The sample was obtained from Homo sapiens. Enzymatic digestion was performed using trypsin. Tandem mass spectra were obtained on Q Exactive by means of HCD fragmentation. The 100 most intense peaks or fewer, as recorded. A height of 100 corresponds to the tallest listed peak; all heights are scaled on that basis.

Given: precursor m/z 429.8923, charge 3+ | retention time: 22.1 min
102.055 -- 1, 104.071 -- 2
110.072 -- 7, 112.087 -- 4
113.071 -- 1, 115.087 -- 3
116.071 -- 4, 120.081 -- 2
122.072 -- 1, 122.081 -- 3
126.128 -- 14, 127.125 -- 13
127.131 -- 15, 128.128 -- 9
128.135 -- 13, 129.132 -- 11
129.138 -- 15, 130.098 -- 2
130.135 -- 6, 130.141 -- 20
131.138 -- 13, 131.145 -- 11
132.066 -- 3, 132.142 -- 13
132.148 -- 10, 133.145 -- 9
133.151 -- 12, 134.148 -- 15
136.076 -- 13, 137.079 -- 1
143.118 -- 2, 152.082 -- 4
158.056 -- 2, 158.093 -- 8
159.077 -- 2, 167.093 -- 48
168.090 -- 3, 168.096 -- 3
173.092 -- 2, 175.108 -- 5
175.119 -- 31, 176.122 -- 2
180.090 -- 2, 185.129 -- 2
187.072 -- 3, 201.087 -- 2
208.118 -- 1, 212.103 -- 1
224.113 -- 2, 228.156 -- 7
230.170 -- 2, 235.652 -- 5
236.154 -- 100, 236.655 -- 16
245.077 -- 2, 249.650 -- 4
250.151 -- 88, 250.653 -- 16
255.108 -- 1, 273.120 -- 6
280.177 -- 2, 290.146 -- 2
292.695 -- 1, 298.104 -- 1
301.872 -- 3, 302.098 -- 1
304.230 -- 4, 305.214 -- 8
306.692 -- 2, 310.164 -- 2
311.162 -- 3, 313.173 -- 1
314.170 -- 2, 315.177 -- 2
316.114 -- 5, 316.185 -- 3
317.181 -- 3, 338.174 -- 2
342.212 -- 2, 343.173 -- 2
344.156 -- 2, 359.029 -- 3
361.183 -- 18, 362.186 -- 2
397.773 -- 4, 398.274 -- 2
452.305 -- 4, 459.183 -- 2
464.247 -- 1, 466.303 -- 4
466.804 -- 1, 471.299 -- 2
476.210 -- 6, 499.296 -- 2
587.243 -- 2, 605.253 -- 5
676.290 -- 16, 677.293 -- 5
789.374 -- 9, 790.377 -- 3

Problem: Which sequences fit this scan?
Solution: (tmtpro)-H(cam)IAEDADR
ID confidence: 90%
Alternative assignments: none

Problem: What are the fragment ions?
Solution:
imm E 102.055
imm H 110.072
imm R-NH3 112.087
tag reporter 126.128
tag reporter 127.125
tag reporter 127.131
tag reporter 128.128
tag reporter 128.135
tag reporter 129.132
tag reporter 129.138
tag reporter 130.135
tag reporter 130.141
tag reporter 131.138
tag reporter 131.145
tag reporter 132.142
tag reporter 132.148
tag reporter 133.145
tag reporter 133.151
tag reporter 134.148
y(1)-NH3+ 158.093
internal-DA-CO 159.077
internal-AE-CO 173.092
y(1)+ 175.119
y(1)+ isotope 176.122
internal-IA 185.129
internal-DA 187.072
internal-AE 201.087
internal-ED 245.077
b(1)++ 250.151
b(1)++ isotope 250.653
y(2)-NH3+ 273.120
y(2)+ 290.146
internal-AED-H2O 298.104
internal-DAD 302.098
cleaved tag 305.214
b(2)++ 306.692
internal-IAE 314.170
internal-AED 316.114
b(3)++ 342.212
y(3)-H2O+ 343.173
y(3)-NH3+ 344.156
y(3)+ 361.183
y(3)+ isotope 362.186
y(4)-NH3+ 459.183
b(5)++ 464.247
a(1)+ 471.299
y(4)+ 476.210
b(1)+ 499.296
y(5)-H2O+ 587.243
y(5)+ 605.253
y(6)+ 676.290
y(6)+ isotope 677.293
y(7)+ 789.374
y(7)+ isotope 790.377

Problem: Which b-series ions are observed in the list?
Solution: b1, b2, b3 and b5.

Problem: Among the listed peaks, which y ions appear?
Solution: y1, y2, y3, y4, y5, y6 and y7.